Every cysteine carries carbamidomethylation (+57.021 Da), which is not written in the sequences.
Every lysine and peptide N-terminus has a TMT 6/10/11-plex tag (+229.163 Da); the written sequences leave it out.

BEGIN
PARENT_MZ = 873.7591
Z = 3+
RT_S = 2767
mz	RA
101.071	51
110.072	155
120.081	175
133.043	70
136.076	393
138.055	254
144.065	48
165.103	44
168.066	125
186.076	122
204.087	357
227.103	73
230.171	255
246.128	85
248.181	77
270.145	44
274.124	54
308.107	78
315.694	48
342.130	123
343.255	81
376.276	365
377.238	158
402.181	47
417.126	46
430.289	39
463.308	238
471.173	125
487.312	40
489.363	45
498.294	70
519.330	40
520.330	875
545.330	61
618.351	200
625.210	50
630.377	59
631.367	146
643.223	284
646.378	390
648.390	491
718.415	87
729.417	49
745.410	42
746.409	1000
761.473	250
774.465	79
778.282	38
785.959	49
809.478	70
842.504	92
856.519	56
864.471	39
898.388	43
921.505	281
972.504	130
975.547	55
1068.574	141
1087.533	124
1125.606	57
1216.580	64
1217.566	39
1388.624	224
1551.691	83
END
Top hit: ISGMQPEDEGDYFCLQGSK (confidence 0.99)
Formula: C107[13C]8H177N25[15N]2O38S2
Precursor mass error: +6.0 ppm
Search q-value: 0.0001
Taxon: Rattus norvegicus
Measured neutral mass: 2618.255 Da
Residues whose order the peaks leave open: P6-E7, G10-D11
Identified fragments: 101.071 (imm Q), 120.081 (imm F), 133.043 (imm C(cam)), 136.076 (imm Y), 227.103 (internal-PE), 230.171 (whole tag), 246.128 (internal-CL-CO), 274.124 (internal-CL), 308.107 (internal-FC), 315.694 (y4-H2O^2+), 342.130 (internal-PED), 343.255 (b1), 376.276 (y1), 402.181 (internal-CLQ), 417.126 (internal-DEGD), 430.289 (b2), 463.308 (y2), 471.173 (internal-YFC), 487.312 (b3), 520.330 (y3), 618.351 (b4), 630.377 (y4-H2O), 631.367 (y4-NH3), 643.223 (internal-PEDEGD), 648.390 (y4), 718.415 (a5), 746.409 (b5), 761.473 (y5), 921.505 (y6), 972.504 (b7), 1068.574 (y7), 1087.533 (b8), 1216.580 (b9), 1388.624 (b11), 1551.691 (b12)

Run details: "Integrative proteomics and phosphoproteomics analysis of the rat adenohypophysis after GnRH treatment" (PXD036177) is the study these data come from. Sample from Rattus norvegicus. Conditions of this sample: material: adenohypophysis; multiplexed conditions: negative control and GnRH (gonadorelin) treated. Cleaved with trypsin. These are HCD spectra acquired on Q Exactive HF.